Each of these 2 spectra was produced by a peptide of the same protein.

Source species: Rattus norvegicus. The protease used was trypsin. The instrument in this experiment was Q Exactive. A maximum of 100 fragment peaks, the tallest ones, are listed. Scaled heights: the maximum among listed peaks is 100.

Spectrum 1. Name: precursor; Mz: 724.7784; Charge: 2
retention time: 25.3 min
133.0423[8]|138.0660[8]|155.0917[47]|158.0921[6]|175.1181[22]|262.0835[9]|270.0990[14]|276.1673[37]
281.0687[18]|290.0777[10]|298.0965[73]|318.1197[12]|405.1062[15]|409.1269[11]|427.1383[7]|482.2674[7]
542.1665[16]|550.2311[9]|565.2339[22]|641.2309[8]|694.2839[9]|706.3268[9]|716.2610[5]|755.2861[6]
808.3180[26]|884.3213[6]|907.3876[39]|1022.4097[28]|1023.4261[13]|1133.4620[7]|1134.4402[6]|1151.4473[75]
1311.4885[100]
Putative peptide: HC(+57.02)EDVNEC(+57.02)ETR (confidence 0.99)
Fragment ions: 1311.4885 = y10, 1151.4473 = y9, 298.0965 = b2, 907.3876 = y7, 276.1673 = y2, 1022.4097 = y8, 808.3180 = y6, 565.2339 = y4, 175.1181 = y1, 542.1665 = b4, 405.1062 = int C(+57.02)ED, 270.0990 = a2, 409.1269 = b3-18, 290.0777 = int C(+57.02)E, 262.0835 = int C(+57.02)E-28, 694.2839 = y5, 641.2309 = b5, 133.0423 = imm. C(cam), 427.1383 = b3, 1133.4620 = y9-18, 1134.4402 = y9-17, 158.0921 = y1-17, 884.3213 = b7, 755.2861 = b6, 716.2610 = precursor-17(2+)

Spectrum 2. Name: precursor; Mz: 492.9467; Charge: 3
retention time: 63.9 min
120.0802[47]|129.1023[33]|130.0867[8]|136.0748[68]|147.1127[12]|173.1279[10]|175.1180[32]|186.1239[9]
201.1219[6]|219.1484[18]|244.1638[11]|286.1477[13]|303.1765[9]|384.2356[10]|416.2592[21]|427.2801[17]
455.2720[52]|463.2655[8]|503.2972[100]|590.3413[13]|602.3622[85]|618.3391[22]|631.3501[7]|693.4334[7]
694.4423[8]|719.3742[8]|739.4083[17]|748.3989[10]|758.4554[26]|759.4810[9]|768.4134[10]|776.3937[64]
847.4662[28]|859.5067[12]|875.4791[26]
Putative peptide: RLNAYTGVVSLQR (confidence 0.99)
Fragment ions: 503.2972 = y4, 602.3622 = y5, 136.0748 = imm. Y, 776.3937 = b7, 455.2720 = b4, 175.1180 = y1, 758.4554 = y7, 875.4791 = b8, 618.3391 = b5, 416.2592 = y3, 427.2801 = a4, 590.3413 = a5, 286.1477 = y2-17, 859.5067 = y8, 384.2356 = b3, 173.1279 = int SL-28, 303.1765 = y2, 719.3742 = b6, 201.1219 = int SL

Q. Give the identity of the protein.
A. Fibulin-2 (Fbln2, G3V6X1).

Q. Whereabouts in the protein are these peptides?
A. HCEDVNECETR (978-988), RLNAYTGVVSLQR (1172-1184).

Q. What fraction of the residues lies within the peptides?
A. Of 1222 residues, they cover 24 (2%).